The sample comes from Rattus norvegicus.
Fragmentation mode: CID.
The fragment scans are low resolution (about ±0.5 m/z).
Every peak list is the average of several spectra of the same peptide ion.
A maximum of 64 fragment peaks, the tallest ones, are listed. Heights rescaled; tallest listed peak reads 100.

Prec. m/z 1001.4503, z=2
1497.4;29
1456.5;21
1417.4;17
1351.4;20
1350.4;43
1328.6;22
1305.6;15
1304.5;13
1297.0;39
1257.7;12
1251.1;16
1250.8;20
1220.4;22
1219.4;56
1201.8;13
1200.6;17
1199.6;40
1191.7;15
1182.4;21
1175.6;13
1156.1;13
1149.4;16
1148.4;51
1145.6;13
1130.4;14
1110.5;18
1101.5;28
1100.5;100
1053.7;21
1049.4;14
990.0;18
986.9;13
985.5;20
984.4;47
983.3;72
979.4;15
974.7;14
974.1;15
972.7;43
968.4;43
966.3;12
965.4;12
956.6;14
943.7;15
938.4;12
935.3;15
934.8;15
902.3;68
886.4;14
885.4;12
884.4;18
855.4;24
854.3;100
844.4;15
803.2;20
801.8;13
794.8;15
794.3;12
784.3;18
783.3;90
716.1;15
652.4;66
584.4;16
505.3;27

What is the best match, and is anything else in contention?
VADMEQEVVFAMFDENK [0.98]

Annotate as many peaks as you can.
505.3 is y4, 652.4 is y5, 783.3 is y6, 854.3 is y7, 1100.5 is y9, 1199.6 is y10, 1328.6 is y11, 1456.5 is y12, 803.2 is b7, 902.3 is b8, 1148.4 is b10, 1219.4 is b11, 1350.4 is b12, 1497.4 is b13, 884.4 is b8-H2O, 1130.4 is b10-H2O, 784.3 is y6 iso1, 855.4 is y7 iso1, 885.4 is b8-H2O iso1, 1101.5 is y9 iso1, 1149.4 is b10 iso1, 1200.6 is y10 iso1, 1220.4 is b11 iso1, 1351.4 is b12 iso1